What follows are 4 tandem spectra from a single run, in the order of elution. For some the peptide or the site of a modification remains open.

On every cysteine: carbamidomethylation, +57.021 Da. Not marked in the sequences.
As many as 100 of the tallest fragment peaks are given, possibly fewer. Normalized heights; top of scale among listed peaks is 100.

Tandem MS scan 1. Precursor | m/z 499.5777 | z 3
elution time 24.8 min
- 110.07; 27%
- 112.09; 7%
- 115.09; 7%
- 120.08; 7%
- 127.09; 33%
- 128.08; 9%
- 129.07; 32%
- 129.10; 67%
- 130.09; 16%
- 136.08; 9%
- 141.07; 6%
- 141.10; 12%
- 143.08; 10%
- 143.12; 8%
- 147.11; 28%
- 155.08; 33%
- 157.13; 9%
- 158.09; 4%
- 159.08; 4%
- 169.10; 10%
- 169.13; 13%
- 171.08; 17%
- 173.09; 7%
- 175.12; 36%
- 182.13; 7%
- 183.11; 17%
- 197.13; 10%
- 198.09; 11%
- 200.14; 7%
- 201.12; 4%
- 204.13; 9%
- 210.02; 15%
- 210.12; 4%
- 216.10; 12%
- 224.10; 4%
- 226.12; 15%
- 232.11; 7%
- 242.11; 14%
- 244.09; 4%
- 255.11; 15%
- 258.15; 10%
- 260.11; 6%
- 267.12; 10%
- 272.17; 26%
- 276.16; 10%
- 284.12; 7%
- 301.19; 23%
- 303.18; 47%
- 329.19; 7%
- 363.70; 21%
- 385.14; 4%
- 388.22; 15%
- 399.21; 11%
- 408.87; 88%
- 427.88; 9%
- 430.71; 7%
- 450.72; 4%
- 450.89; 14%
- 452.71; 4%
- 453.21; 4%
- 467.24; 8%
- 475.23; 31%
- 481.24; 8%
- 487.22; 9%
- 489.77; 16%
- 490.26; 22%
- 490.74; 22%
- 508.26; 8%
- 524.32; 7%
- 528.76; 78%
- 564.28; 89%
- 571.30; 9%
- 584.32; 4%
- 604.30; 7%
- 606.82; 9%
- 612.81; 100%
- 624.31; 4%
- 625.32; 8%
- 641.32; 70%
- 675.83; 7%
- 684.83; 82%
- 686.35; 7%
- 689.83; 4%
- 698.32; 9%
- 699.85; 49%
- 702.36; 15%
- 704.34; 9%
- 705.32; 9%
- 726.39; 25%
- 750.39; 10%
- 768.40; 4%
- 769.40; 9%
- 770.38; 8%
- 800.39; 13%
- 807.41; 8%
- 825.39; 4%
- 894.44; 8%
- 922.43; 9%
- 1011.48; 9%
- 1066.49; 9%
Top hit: GASGPAGVRGPN[Deamidated]GDAGR
P(correct): 99%
Lower-ranked matches: none
Theoretical neutral mass: 1495.7128 Da
Protein's organism: Homo sapiens
Stretches of unproven order: G1-A2, G7-V8, R9-N12, G13-D14, A15-G16
Fragment assignments: y1 = 175.12; y3 = 303.18; y5 = 475.23; y9++ = 450.72; y11++ = 528.76; y12++ = 564.28; y13++ = 612.81; y14++ = 641.32; y14+++ = 427.88; y15++ = 684.83; b2 = 129.07; b3 = 216.10; y1-NH3 = 158.09; y13-NH3++ = 604.30; y15-H2O++ = 675.83; b3-H2O = 198.09; b4-H2O = 255.11; int. SGP-H2O = 224.10; int. GPA = 226.12; int. SGP = 242.11; int. GDA = 244.09; int. PN[Deamidated]GD = 385.14; imm. R-NH3 = 112.09

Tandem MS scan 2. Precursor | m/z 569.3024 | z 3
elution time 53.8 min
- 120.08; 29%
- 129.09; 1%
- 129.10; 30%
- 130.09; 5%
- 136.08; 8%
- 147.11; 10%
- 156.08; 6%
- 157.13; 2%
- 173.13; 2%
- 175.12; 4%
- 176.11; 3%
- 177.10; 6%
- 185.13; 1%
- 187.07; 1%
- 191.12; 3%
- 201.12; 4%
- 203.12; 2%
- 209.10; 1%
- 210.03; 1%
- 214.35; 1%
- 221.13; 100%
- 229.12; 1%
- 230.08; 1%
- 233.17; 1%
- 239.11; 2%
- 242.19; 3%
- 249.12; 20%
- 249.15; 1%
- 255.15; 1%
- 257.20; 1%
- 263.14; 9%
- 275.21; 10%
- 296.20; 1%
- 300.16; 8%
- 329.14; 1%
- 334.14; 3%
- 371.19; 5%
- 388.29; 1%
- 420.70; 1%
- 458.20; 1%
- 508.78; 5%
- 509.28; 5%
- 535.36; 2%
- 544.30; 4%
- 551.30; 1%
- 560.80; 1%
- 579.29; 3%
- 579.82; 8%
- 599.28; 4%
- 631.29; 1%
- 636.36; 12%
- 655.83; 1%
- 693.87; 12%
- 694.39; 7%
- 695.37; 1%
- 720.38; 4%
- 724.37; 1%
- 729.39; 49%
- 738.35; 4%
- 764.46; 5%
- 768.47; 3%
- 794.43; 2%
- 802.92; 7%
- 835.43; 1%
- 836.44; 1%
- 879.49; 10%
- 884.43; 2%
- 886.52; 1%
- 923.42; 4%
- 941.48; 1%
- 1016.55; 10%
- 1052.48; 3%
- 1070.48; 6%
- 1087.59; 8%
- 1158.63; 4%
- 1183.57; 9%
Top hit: TFADLAAHN[Deamidated]QTFLKK
P(correct): 95%
Lower-ranked matches: none
Theoretical neutral mass: 1704.8835 Da
Protein's organism: Homo sapiens
Stretches of unproven order: none
Fragment assignments: y1 = 147.11; y2 = 275.21; y3 = 388.29; y4 = 535.36; y6 = 764.46; y7 = 879.49; y8 = 1016.55; y8++ = 508.78; y9 = 1087.59; y9++ = 544.30; y10 = 1158.63; y10++ = 579.82; y11++ = 636.36; y12++ = 693.87; y13++ = 729.39; y14++ = 802.92; b2 = 249.12; b10 = 1070.48; y1-H2O = 129.10; y1-NH3 = 130.09; y2-H2O = 257.20; y13-H2O++ = 720.38; b10-H2O = 1052.48; a2 = 221.13; int. LA-CO = 157.13; int. LA = 185.13; int. AD = 187.07; int. DL-CO = 201.12; int. AH = 209.10; int. DL = 229.12; int. LK = 242.19; int. ADL = 300.16; int. FAD = 334.14; int. ADLA = 371.19; imm. F = 120.08; y8++ M+1 = 509.28

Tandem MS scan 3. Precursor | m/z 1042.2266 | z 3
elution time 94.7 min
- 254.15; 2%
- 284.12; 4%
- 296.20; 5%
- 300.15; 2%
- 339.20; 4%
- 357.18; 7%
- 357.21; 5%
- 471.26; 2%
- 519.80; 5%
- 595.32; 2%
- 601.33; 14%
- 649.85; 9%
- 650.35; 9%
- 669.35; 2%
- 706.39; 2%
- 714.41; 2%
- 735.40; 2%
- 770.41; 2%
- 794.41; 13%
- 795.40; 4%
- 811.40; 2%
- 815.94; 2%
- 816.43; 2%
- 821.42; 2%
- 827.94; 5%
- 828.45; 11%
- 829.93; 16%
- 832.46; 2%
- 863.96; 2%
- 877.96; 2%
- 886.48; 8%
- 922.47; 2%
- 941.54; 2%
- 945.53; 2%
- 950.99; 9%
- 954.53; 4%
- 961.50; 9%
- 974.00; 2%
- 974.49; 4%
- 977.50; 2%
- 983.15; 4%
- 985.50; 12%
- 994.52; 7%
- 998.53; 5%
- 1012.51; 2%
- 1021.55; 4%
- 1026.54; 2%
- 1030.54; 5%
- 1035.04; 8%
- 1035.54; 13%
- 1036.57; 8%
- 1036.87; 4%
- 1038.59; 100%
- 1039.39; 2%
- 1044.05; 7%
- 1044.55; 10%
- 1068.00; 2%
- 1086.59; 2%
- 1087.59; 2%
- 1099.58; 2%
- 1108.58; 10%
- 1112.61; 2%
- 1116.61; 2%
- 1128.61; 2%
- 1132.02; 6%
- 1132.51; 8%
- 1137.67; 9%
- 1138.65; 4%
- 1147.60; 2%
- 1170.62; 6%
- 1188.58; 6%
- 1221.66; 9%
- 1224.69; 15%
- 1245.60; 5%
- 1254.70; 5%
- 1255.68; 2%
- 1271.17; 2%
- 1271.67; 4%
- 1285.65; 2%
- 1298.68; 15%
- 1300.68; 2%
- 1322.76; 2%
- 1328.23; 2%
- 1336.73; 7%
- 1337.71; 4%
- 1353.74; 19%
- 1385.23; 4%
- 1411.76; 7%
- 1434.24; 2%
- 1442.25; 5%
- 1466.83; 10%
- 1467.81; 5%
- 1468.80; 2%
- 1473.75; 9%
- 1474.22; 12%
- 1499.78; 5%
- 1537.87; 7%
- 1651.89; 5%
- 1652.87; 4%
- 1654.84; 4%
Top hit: KLN[Deamidated]NLTFLYLDHNALESVPLNLPESLR
P(correct): 65%
Lower-ranked matches: KLNN[Deamidated]LTFLYLDHNALESVPLNLPESLR 35%
Protein's organism: Homo sapiens
Fragment assignments for the leading candidate: y5 = 601.33; y6 = 714.41; y7 = 828.45; y8 = 941.54; y9 = 1038.59; y9++ = 519.80; y10 = 1137.67; y11 = 1224.69; y12 = 1353.74; y13 = 1466.83; y14 = 1537.87; y15 = 1651.89; y22++ = 1271.17; y25++ = 1442.25; b3 = 357.21; b4 = 471.26; b7 = 832.46; b8 = 945.53; b11 = 1336.73; b12 = 1473.75; b13++ = 794.41; b14++ = 829.93; b15++ = 886.48; b16++ = 950.99; b17++ = 994.52; b18++ = 1044.05; b3-H2O = 339.20; b14-NH3++ = 821.42; b15-NH3++ = 877.96; b17-H2O++ = 985.50; b18-H2O++ = 1035.04; b18-NH3++ = 1035.54; parent-NH3+++ = 1036.57; b18++ M+1 = 1044.55; y22++ M+1 = 1271.67

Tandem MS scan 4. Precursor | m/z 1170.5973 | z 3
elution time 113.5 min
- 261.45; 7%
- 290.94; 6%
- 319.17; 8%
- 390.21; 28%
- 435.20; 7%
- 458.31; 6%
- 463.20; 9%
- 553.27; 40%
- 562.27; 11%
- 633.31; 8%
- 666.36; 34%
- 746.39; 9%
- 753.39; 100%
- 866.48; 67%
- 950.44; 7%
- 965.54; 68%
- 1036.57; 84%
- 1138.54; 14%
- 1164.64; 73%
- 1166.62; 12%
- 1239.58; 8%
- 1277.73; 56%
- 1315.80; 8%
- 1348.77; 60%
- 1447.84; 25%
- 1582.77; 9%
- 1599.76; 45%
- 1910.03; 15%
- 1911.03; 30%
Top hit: EKMTQIMFETFNVPAMYVAIQAVLSLYASGR selected as M+1
P(correct): 90%
Lower-ranked matches: none
Theoretical neutral mass: 3507.7604 Da
Stretches of unproven order: E1-E9, F11-V13, P14-Y17, S29-R31
Fragment assignments: y3 = 319.17; y4 = 390.21; y5 = 553.27; y6 = 666.36; y7 = 753.39; y8 = 866.48; y9 = 965.54; y10 = 1036.57; y11 = 1164.64; y12 = 1277.73; y13 = 1348.77; y14 = 1447.84; y18 = 1910.03; b9 = 1138.54; b10 = 1239.58; b13 = 1599.76; int. PAMY = 463.20; int. PAMYV = 562.27; int. PAMYVA = 633.31; y18 M+1 = 1911.03

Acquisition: Organism: Homo sapiens. Sample conditions: material: lung tissue; clinical group: adjacent non-malignant lung tissue; method: nanoLC-MS/MS, Q Exactive Plus, data-dependent, label-free. Digestion protease: trypsin. How were the ions fragmented? By HCD.